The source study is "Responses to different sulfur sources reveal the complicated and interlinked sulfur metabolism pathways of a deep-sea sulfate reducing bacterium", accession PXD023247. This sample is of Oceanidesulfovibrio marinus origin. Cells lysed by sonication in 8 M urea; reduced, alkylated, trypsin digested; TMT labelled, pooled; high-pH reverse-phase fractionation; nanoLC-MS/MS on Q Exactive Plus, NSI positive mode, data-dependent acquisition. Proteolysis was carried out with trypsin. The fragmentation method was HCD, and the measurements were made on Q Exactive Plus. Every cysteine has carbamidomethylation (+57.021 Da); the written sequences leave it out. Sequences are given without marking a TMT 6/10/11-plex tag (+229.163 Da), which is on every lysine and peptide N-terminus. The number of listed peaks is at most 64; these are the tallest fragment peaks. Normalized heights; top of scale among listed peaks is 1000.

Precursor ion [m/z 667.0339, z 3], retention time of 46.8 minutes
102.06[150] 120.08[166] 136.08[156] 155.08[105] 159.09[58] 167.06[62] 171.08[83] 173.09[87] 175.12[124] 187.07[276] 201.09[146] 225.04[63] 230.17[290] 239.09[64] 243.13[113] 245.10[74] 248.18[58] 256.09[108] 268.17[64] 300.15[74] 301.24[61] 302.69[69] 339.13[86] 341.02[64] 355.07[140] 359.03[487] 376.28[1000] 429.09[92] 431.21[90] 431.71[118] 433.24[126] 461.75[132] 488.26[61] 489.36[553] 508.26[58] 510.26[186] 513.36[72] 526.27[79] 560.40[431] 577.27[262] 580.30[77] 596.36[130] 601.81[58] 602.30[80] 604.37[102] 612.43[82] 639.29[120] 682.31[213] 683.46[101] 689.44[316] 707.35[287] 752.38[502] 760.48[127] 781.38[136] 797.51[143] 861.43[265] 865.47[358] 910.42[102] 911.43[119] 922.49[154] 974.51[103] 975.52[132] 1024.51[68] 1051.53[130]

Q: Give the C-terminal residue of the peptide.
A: Lysine, K.

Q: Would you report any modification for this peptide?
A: Yes. Modification(s): deamidation on N2.

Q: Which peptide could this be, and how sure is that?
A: YN[Deamidated]MLIGESTAEAIK (prob. 98%)

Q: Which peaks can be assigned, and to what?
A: 102.06 [imm E], 136.08 [imm Y], 230.17 [tag ion], 300.15 [int. IGE], 376.28 [y1], 489.36 [y2], 508.26 [b2], 560.40 [y3], 689.44 [y4], 752.38 [b4], 760.48 [y5], 865.47 [b5], 922.49 [b6], 1051.53 [b7]

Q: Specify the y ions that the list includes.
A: y1, y2, y3, y4 and y5.

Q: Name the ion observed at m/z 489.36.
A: At m/z 489.36 the ion is y2, which denotes the last 2 residues (IK), charge 1+.

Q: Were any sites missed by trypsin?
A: None.